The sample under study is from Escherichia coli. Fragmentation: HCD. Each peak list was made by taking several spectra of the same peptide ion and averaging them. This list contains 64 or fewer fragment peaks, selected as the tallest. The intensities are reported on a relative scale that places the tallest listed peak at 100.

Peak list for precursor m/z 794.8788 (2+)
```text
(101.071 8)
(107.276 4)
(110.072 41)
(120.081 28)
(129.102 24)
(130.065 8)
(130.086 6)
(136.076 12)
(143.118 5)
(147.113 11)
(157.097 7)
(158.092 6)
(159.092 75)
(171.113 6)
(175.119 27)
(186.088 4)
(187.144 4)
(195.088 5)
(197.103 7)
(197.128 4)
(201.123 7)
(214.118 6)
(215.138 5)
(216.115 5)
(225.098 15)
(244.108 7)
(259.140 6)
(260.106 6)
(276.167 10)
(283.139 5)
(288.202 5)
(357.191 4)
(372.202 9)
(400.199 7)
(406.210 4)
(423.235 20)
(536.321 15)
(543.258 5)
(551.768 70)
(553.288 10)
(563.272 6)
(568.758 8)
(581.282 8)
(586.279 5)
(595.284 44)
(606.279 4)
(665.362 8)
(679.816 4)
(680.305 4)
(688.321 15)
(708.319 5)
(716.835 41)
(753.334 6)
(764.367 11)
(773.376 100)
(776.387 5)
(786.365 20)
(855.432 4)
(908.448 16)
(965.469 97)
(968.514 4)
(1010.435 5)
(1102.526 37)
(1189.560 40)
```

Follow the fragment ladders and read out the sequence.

With m/z 794.8788 and charge 2+, the precursor has a neutral mass of 1587.743 Da.

Reading the y ions from the C-terminus, with water plus a proton (19.018) as the start:
y1 175.119: +156.101 = R
y2 276.167: +101.048 = T
y3 423.235: +147.068 = F
y4 536.321: +113.086 = L/I
y5 665.362: +129.041 = E
y7 908.448: +243.086 = maybe D + Q, or E + N, or G + W; order not shown
y8 965.469: +57.021 = G
y9 1102.526: +137.057 = H
y10 1189.560: +87.034 = S
From the final y ion to the whole peptide (MH+): 399.19 = a stretch that the mass alone does not identify

Start at 1.007 (a proton) and follow the b series from the N-terminus:
b? 157.097: +156.090 = maybe R, or G + V; order not shown
b? 214.118: +57.021 = G
b? 400.199: +186.081 = W

So far the sequence reads [gap 156.090]GWSHG[gap 243.086]ELFTR, with masses in place of the unread parts. Each L may be isoleucine.

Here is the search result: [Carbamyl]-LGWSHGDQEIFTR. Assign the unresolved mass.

The gap of 156.090 is [Carbamyl]-L, calculated 156.090.
The gap of 243.086 is DQ, calculated 243.086.
Whole peptide: calculated 1587.743 Da, measured 1587.743.

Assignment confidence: confident, 99%
Fragment ions: 965.469 -> y8 | 159.092 -> immonium W | 551.768 -> y9^2 | 595.284 -> y10^2 | 716.835 -> y12^2 | 110.072 -> immonium H | 1189.560 -> y10 | 1102.526 -> y9 | 120.081 -> immonium F | 175.119 -> y1 | 129.102 -> a1 | 423.235 -> y3 | 786.365 -> parent-NH3^2 | 908.448 -> y7 | 225.098 -> internal SH | 688.321 -> y11^2 | 536.321 -> y4 | 276.167 -> y2 | 372.202 -> a3 | 101.071 -> immonium Q | 665.362 -> y5 | 197.103 -> internal SH-CO | 244.108 -> internal GW | 157.097 -> b1 | 400.199 -> b3 | 158.092 -> y1-NH3 | 214.118 -> b2 | 259.140 -> y2-NH3 | 195.088 -> internal HG | 776.387 -> y6-NH3 | 586.279 -> y10-H2O^2 | 708.319 -> y12-NH3^2 | 543.258 -> y9-NH3^2 | 216.115 -> internal GW-CO | 606.279 -> b5-H2O | 679.816 -> y11-NH3^2 | 406.210 -> y3-NH3